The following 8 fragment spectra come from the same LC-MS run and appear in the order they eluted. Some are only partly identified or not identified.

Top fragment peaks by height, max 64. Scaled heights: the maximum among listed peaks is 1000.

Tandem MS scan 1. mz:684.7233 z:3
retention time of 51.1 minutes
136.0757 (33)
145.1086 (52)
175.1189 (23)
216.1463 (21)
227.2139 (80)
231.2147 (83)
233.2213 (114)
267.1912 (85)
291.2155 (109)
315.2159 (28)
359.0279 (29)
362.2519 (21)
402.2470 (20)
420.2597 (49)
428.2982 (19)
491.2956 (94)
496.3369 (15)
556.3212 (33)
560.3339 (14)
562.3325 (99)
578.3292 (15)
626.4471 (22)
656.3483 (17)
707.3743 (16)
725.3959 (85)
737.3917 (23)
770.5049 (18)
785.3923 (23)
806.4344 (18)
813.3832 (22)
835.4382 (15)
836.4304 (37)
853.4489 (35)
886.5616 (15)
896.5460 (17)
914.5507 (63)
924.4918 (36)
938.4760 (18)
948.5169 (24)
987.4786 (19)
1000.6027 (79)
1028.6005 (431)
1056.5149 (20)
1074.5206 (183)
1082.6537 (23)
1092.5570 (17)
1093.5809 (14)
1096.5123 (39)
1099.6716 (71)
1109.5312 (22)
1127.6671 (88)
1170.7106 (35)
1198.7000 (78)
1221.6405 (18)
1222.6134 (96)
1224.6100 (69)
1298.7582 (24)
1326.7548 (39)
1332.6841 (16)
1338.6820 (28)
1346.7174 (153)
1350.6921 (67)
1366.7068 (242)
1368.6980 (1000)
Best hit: [+144.1021]-RVLISGSGNVAQYAAEK[+144.1021] as its M+1 isotope [0.99]
Calculated mass: 2050.1415 Da | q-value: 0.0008
Fragment annotation: 136.0757 is imm(Y) | 145.1086 is cleaved tag | 291.2155 is y1+ | 402.2470 is y2-H2O+ | 420.2597 is y2+ | 491.2956 is y3+ | 496.3369 is b3-NH3+ | 562.3325 is y4+ | 626.4471 is b4+ | 725.3959 is y5+ | 770.5049 is b6+ | 835.4382 is y6-H2O+ | 836.4304 is y6-NH3+ | 853.4489 is y6+ | 886.5616 is a8+ | 896.5460 is b8-H2O+ | 914.5507 is b8+ | 924.4918 is y7+ | 1000.6027 is a9+ | 1028.6005 is b9+ | 1099.6716 is a10+ | 1127.6671 is b10+ | 1170.7106 is a11+ | 1198.7000 is b11+ | 1326.7548 is b12+ | 1338.6820 is y12+

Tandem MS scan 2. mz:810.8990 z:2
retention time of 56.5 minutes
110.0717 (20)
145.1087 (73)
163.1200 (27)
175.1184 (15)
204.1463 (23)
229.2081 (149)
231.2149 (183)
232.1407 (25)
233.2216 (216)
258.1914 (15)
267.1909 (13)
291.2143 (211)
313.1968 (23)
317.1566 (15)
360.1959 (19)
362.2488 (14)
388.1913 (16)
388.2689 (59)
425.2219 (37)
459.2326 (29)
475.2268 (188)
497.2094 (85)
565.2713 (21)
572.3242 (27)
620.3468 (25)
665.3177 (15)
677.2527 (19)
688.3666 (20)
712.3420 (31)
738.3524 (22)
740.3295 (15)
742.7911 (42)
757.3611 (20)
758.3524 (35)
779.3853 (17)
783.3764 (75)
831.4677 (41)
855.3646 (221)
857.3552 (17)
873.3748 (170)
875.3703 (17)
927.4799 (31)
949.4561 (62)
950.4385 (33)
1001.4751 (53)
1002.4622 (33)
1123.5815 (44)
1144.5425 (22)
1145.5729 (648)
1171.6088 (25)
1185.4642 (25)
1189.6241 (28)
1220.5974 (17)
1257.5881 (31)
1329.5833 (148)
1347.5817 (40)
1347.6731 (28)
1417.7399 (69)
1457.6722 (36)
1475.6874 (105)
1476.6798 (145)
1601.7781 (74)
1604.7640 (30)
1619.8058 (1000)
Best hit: no confident match

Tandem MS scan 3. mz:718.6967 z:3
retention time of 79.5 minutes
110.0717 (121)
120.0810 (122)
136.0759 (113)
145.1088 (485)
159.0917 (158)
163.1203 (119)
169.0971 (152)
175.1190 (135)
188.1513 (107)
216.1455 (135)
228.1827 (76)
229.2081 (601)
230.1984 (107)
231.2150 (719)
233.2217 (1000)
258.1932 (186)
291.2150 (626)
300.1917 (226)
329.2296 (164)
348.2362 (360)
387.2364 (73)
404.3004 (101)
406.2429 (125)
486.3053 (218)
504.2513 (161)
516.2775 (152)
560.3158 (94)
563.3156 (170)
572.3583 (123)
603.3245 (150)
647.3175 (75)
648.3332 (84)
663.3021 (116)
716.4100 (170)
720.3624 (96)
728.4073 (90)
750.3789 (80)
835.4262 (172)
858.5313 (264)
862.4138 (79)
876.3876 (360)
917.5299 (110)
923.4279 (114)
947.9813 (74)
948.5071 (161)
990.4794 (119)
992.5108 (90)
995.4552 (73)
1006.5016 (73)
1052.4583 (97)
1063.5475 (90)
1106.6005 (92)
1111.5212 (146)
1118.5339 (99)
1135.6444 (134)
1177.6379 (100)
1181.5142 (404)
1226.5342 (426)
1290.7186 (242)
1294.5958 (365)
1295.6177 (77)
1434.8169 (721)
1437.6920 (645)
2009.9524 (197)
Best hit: [+144.1021]-DAGLSTGDIDDVILVGGQSR and a sodium ion in place of a proton (+21.982 Da), position not fixed by the fragments [0.40]
Fragment annotation: 145.1088 is cleaved tag | 175.1190 is y1+ | 406.2429 is y8-H2O++ | 504.2513 is y5+ | 603.3245 is y6+ | 716.4100 is y7+ | 947.9813 is y19++ | 1111.5212 is b10+ | 1226.5342 is b11+

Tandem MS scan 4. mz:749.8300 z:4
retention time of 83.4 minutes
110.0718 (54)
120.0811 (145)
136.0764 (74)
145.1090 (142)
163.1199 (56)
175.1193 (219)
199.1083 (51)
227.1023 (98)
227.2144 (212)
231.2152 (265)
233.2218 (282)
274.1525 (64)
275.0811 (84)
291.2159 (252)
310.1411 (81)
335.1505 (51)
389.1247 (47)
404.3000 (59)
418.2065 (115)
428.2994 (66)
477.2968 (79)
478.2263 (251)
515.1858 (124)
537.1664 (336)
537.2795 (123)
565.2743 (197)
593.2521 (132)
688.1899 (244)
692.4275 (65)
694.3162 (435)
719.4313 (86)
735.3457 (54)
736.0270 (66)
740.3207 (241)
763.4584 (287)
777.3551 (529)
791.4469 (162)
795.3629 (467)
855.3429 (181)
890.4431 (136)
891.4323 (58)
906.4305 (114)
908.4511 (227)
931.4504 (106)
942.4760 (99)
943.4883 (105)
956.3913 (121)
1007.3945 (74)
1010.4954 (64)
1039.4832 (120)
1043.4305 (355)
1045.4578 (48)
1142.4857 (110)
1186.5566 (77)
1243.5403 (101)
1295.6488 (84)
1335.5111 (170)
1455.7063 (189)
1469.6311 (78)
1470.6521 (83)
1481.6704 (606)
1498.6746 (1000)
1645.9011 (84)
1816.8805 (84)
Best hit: [+144.1021]-ESGFETIMVNC[+57.0215]NPETVSTDFDTSDR as its M+1 isotope [0.50]; [+144.1021]-ESGFETIMVNC[+57.0215]N[+0.9840]PETVSTDFDTSDR [0.25]; [+144.1021]-ESGFETIMVN[+0.9840]C[+57.0215]NPETVSTDFDTSDR [0.25]
Fragment annotation, taking the likeliest candidate: 120.0811 is imm(F) | 145.1090 is cleaved tag | 175.1193 is y1+ | 274.1525 is b1+ | 389.1247 is int. NC[+57.0215]N | 418.2065 is b3+ | 478.2263 is y4+ | 537.2795 is a4+ | 565.2743 is b4+ | 593.2521 is y5+ | 694.3162 is b5+ | 740.3207 is y6+ | 777.3551 is b6-H2O+ | 795.3629 is b6+ | 855.3429 is y7+ | 890.4431 is b7-H2O+ | 908.4511 is b7+ | 956.3913 is y8+ | 1039.4832 is b8+ | 1043.4305 is y9+ | 1142.4857 is y10+ | 1243.5403 is y11+ | 1469.6311 is y13+

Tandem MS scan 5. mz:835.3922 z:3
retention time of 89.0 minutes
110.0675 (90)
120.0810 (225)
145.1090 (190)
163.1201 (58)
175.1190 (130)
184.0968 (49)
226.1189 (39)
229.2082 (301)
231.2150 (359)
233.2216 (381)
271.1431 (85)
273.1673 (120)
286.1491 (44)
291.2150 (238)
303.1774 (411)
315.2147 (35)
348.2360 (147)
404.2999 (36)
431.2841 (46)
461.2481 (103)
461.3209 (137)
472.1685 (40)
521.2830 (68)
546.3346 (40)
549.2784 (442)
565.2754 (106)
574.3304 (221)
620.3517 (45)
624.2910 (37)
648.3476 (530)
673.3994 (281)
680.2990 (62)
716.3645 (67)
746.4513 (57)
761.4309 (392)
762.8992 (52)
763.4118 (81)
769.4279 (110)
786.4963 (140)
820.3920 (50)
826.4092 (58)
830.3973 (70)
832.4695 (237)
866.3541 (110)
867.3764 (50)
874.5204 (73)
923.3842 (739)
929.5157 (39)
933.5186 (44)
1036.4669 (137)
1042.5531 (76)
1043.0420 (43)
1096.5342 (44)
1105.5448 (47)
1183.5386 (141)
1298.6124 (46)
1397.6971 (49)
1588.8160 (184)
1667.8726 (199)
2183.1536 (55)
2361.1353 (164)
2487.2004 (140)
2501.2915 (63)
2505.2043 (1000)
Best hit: [+144.1021]-QFEVLATN[+0.9840]GDTFLGGEDFDQR [0.90]
Calculated mass: 2503.1625 Da | Protein: Chaperone protein DnaK (dnaK, Q5F6W5)
Fragment annotation: 120.0810 is imm(F) | 145.1090 is cleaved tag | 175.1190 is y1+ | 273.1673 is b1+ | 286.1491 is y2-NH3+ | 303.1774 is y2+ | 521.2830 is a3+ | 549.2784 is b3+ | 565.2754 is y4+ | 620.3517 is a4+ | 648.3476 is b4+ | 680.2990 is y5+ | 761.4309 is b5+ | 832.4695 is b6+ | 923.3842 is y8+ | 933.5186 is b7+ | 1036.4669 is y9+ | 1183.5386 is y10+

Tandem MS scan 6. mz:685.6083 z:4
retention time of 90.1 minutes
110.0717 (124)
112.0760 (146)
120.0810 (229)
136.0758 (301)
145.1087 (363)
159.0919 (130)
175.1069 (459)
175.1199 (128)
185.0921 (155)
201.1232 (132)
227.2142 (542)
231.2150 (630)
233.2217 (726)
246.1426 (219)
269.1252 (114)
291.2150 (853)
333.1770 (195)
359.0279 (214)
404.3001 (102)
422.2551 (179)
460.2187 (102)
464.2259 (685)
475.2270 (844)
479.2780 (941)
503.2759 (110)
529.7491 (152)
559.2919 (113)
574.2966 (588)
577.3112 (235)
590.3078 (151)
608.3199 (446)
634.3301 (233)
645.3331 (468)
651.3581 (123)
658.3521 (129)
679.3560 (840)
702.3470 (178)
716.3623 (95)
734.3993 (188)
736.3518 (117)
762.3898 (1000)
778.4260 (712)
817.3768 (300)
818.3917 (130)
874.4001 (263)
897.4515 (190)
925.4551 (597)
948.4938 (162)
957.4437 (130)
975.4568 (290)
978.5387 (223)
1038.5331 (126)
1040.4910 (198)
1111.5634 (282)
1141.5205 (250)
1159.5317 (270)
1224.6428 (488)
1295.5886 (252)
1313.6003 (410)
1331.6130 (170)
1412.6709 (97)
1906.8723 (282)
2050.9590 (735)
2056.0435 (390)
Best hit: [+144.1021]-TNDVAGDGTTTATVLAQSIVAEGMK[+144.1021] as its M+1 isotope [0.98]
Calculated mass: 2737.4048 Da | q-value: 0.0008 | Protein: Chaperonin GroEL (groEL, Q5F541)
Fragment annotation: 145.1087 is cleaved tag | 291.2150 is y1+ | 422.2551 is y2+ | 475.2270 is b3+ | 479.2780 is y3+ | 574.2966 is b4+ | 590.3078 is y4-H2O+ | 608.3199 is y4+ | 645.3331 is b5+ | 679.3560 is y5+ | 702.3470 is b6+ | 778.4260 is y6+ | 817.3768 is b7+ | 874.4001 is b8+ | 957.4437 is b9-H2O+ | 975.4568 is b9+ | 978.5387 is y8+ | 1038.5331 is y20-H2O++ | 1159.5317 is b11-H2O+ | 1331.6130 is b13-H2O+

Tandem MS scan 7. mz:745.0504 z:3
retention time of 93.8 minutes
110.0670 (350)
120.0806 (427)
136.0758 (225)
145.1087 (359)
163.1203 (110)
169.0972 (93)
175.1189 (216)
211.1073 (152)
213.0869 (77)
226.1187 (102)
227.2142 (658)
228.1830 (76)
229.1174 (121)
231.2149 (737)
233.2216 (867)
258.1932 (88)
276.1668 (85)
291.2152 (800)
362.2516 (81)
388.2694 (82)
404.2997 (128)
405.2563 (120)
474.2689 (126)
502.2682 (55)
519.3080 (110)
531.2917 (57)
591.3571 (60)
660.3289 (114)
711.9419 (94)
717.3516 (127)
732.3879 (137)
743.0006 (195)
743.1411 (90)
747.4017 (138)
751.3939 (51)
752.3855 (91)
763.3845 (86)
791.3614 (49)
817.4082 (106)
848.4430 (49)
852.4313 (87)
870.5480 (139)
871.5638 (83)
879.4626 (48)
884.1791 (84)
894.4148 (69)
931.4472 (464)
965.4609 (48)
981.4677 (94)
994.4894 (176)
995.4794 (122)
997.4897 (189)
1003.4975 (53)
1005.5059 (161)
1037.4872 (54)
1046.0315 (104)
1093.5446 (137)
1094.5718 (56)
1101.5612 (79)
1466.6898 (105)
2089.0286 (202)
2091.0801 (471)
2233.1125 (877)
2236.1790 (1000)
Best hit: [+144.1021]-FNIIDTPGHVDFTVEVER as its M+1 isotope [0.55]
Fragment annotation: 120.0806 is imm(F) | 145.1087 is cleaved tag | 175.1189 is y1+ | 502.2682 is b3-NH3+ | 519.3080 is b3+ | 732.3879 is y6+ | 747.4017 is b5+ | 879.4626 is y7+ | 994.4894 is y8+ | 1093.5446 is y9+

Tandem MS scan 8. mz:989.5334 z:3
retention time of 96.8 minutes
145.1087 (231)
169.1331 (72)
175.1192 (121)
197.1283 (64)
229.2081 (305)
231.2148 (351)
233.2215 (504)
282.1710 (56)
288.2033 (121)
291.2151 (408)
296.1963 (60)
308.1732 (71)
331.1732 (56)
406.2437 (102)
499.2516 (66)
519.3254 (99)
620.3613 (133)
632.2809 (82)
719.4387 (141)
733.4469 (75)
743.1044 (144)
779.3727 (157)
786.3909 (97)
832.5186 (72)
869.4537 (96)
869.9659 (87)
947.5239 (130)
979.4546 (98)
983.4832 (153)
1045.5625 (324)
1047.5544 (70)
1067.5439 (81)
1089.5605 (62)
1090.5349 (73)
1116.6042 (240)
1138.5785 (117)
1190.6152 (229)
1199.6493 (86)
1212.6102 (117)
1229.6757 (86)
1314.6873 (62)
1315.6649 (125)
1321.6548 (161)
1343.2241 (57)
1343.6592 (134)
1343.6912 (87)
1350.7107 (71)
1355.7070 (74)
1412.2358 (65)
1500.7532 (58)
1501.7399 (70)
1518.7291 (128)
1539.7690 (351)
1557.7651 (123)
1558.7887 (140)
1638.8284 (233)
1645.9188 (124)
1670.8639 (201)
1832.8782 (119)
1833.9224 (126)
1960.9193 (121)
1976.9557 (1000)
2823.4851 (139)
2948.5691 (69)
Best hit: [+144.1021]-HGPLALVDENMPVVVIAPNDSLLDK[+144.1021], carrying a sodium ion in place of a proton (+21.982 Da) at an undetermined site [0.90]
Protein: Glutamine--fructose-6-phosphate aminotransferase [isomerizing] (glmS, Q5F584)
Fragment annotation: 145.1087 is cleaved tag | 282.1710 is b1+ | 291.2151 is y1+ | 296.1963 is int. PVV | 406.2437 is y2+ | 519.3254 is y3+ | 620.3613 is b5+ | 719.4387 is y5+ | 733.4469 is b6+ | 832.5186 is b7+ | 869.4537 is b15++ | 1045.5625 is y8+ | 1116.6042 is y9+ | 1212.6102 is b10+ | 1229.6757 is y10+ | 1314.6873 is y23++ | 1343.2241 is y24++ | 1343.6592 is b11+ | 1539.7690 is b13+ | 1638.8284 is b14+

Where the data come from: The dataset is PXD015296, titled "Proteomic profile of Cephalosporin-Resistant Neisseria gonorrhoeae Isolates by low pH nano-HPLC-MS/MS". The analysed material came from Neisseria gonorrhoeae. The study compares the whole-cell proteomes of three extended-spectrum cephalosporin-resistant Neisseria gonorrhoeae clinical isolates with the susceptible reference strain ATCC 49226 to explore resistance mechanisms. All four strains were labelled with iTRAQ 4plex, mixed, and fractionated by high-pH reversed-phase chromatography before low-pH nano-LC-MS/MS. The sample: material: cells; medium: GC agar; time: 20 h growth; extract: whole-cell lysate, tryptic peptides; itraq channels: reference strain ATCC 49226 (114) and three cephalosporin-resistant clinical isolates (115, 116, 117). Proteolysis was carried out with trypsin. Note that the instrument was Q Exactive.